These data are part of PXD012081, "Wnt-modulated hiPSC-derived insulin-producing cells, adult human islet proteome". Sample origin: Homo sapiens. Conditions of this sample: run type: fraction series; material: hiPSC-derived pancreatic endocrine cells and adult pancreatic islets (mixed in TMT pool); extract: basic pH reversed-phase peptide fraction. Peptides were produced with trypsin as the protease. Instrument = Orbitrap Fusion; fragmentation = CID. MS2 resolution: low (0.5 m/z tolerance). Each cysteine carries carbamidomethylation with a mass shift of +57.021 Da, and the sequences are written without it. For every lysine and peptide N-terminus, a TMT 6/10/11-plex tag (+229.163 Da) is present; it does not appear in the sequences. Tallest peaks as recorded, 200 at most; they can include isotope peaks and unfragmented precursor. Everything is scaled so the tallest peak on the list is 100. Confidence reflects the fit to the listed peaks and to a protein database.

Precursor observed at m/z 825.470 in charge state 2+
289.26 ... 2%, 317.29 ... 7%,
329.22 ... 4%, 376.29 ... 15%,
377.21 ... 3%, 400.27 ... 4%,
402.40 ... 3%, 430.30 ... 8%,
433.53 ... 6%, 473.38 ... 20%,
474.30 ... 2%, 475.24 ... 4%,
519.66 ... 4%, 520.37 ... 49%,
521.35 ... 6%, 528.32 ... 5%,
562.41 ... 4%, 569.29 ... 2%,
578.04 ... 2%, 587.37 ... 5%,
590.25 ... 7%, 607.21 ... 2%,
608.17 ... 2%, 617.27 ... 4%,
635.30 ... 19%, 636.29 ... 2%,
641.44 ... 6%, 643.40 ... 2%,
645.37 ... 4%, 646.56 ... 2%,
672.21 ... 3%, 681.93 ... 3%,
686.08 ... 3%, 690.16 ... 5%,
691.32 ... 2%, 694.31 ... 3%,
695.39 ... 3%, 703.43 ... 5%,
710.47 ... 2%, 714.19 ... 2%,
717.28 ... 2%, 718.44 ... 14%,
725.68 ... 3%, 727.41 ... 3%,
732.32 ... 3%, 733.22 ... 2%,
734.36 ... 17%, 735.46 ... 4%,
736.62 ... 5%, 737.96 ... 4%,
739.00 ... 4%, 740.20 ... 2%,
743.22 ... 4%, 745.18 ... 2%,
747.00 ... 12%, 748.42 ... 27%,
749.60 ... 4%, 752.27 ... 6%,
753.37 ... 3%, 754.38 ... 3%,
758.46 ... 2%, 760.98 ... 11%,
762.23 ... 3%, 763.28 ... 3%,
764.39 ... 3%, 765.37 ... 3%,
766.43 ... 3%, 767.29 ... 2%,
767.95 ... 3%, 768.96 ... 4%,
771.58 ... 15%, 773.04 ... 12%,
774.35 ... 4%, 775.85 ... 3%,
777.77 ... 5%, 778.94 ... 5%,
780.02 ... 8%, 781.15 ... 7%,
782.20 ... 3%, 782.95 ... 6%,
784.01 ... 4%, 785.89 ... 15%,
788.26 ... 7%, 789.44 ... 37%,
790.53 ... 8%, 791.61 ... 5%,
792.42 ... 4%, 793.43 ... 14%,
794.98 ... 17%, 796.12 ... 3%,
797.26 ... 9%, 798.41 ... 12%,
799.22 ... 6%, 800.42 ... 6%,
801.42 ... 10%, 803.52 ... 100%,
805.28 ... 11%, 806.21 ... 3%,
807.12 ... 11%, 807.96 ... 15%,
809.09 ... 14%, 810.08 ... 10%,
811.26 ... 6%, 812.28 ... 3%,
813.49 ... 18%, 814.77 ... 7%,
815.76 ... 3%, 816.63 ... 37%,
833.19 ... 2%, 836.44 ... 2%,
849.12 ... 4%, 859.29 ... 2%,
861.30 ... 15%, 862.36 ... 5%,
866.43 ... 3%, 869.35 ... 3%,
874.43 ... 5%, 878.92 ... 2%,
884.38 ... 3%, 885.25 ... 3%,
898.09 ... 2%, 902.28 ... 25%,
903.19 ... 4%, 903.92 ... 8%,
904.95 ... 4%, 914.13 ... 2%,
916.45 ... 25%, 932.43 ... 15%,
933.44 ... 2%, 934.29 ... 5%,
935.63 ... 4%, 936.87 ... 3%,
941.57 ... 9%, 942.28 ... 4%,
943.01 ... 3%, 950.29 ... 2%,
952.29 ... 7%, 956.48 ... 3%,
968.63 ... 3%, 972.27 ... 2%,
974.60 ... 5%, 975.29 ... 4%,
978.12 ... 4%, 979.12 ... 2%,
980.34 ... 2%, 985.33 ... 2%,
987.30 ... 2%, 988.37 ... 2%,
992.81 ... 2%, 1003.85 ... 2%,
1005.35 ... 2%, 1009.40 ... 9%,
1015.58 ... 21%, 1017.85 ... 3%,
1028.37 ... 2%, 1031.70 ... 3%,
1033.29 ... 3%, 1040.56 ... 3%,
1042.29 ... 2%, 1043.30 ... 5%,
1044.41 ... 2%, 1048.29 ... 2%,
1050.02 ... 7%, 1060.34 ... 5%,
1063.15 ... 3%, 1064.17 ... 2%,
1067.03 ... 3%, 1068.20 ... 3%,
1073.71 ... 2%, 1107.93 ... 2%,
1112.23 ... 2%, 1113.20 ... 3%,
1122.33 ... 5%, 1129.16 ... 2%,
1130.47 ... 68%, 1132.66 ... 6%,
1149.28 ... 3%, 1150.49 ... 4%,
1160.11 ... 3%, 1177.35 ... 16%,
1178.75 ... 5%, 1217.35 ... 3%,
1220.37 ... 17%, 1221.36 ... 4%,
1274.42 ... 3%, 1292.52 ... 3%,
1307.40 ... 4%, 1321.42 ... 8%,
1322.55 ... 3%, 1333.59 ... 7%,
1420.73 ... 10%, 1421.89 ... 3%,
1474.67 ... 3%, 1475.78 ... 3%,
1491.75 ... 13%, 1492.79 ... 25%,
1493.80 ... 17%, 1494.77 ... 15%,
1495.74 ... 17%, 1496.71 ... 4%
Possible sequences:
* SICQAILDSGK | near certain
Modified residues: only the fixed ones
Formula: C65[13C]8H126N16[15N]2O22S
Calculated monoisotopic mass: 1648.9224 Da
Share of listed intensity explained: 29%
Bonds covered: 8 of 10
Source protein: LanC-like protein 3 (LANCL3, Q6ZV70)
Residues: 200-210
Organism: Homo sapiens
Observed mass: 1648.925 Da
Order not shown by the fragments: S1-I2, S9-G10
Explained peaks:
y(1): 376.29
y(1) iso1: 377.21
b(2): 430.30
y(3): 520.37
y(3) iso1: 521.35
b(3): 590.25
y(4): 635.30
y(4) iso1: 636.29
b(4): 718.44
y(5): 748.42
y(5) iso1: 749.60
b(5): 789.44
b(5) iso1: 790.53
p-18^2: 816.63
y(6): 861.30
y(6) iso1: 862.36
b(6): 902.28
b(6) iso1: 903.19
y(7): 932.43
y(7) iso1: 933.44
b(7): 1015.58
b(8): 1130.47
y(9): 1220.37
y(9) iso1: 1221.36